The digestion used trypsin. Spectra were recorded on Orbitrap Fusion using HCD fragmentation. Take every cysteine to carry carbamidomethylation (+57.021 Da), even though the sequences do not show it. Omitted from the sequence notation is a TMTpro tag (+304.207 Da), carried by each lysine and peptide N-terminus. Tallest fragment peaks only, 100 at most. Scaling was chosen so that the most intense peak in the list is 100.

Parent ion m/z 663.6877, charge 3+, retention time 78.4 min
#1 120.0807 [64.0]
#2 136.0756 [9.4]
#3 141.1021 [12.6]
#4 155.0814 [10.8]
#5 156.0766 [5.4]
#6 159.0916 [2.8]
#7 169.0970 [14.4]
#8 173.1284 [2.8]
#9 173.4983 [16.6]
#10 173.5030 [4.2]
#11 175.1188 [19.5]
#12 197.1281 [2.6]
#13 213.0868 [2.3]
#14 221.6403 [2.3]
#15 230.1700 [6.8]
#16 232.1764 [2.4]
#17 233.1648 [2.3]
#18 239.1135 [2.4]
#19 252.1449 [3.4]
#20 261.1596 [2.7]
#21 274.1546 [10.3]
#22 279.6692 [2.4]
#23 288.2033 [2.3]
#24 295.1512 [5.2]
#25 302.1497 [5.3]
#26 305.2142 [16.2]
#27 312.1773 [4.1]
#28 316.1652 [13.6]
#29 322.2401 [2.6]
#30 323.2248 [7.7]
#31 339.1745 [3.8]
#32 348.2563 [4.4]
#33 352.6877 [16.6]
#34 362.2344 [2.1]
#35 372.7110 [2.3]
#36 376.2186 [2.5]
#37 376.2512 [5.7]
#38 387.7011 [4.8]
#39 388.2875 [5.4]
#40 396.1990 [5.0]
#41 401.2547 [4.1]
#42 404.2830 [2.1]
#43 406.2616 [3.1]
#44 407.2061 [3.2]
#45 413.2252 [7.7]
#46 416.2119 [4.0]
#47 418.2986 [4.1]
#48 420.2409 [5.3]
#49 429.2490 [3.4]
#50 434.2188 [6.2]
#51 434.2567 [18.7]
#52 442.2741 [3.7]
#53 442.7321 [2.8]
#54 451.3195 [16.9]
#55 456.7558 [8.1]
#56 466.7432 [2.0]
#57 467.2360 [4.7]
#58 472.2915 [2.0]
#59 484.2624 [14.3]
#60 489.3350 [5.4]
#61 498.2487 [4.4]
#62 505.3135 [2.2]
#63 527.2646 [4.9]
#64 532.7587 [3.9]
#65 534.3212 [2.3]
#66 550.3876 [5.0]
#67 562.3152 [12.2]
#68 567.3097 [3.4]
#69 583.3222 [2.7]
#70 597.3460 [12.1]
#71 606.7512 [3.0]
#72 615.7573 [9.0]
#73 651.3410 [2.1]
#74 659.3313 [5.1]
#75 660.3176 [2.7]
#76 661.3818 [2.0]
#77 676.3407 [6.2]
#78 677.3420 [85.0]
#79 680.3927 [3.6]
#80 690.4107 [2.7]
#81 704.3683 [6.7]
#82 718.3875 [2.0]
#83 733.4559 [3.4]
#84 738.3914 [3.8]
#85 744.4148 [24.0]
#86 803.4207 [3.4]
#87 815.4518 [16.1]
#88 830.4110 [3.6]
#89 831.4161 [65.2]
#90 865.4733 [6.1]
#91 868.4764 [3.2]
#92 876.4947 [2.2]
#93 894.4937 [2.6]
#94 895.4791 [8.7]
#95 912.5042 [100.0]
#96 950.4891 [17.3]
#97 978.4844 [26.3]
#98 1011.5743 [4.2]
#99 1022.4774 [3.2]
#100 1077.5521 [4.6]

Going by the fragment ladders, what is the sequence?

The neutral mass calculated from the precursor m/z 663.6877 and charge 3+ is 1988.041 Da.

y ions, from the C-terminus, starting at water plus a proton (19.018):
y1 175.1188: +156.1010 = R
y2 312.1773: +137.0585 = H
y3 413.2252: +101.0479 = T
y4 484.2624: +71.0372 = A
y5 597.3460: +113.0836 = L/I
y6 744.4148: +147.0688 = F
y7 815.4518: +71.0370 = A
y8 912.5042: +97.0524 = P
y9 1011.5743: +99.0701 = V
From the final y ion to the whole peptide (MH+): 977.47 = an unread stretch

Take a proton (1.007) as the start and read the b series from the N-terminus:
b1 434.2567: +433.2494 = E with the terminal +304.21
b2 562.3152: +128.0585 = Q
b3 677.3420: +115.0268 = D
b5 831.4161: +154.0741 = maybe G + P; order not shown
b6 978.4844: +147.0683 = F
b7 1077.5521: +99.0677 = V

So far the sequence reads EQD(154.0741 Da)FVPAFLATHR, with masses in place of the unread parts. L is written for L/I.

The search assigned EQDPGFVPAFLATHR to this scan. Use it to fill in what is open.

PG weighs 154.074, for the gap of 154.0741.
Its calculated mass is 1988.044 Da, and the precursor gives 1988.041.

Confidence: 99%
Interpreted peaks:
- 120.08: Imm-F
- 141.10: internal-PA-CO
- 155.08: internal-PG
- 169.10: internal-PA
- 175.12: y1
- 197.13: internal-VP
- 213.09: internal-DP
- 233.16: internal-FL-CO
- 239.11: internal-TH
- 261.16: internal-FL
- 295.15: y2-NH3
- 302.15: internal-PGF
- 305.21: intact tag
- 312.18: y2
- 316.17: internal-PAF
- 372.71: y6^2
- 396.20: y3-NH3
- 406.26: a1
- 413.23: y3
- 429.25: internal-PAFL
- 434.26: b1
- 456.76: y8^2
- 467.24: y4-NH3
- 484.26: y4
- 534.32: a2
- 562.32: b2
- 597.35: y5
- 659.33: b3-H2O
- 660.32: b3-NH3
- 677.34: b3
- 744.41: y6
- 803.42: a5
- 815.45: y7
- 831.42: b5
- 894.49: y8-H2O
- 895.48: y8-NH3
- 912.50: y8
- 950.49: a6
- 978.48: b6
- 1011.57: y9
- 1077.55: b7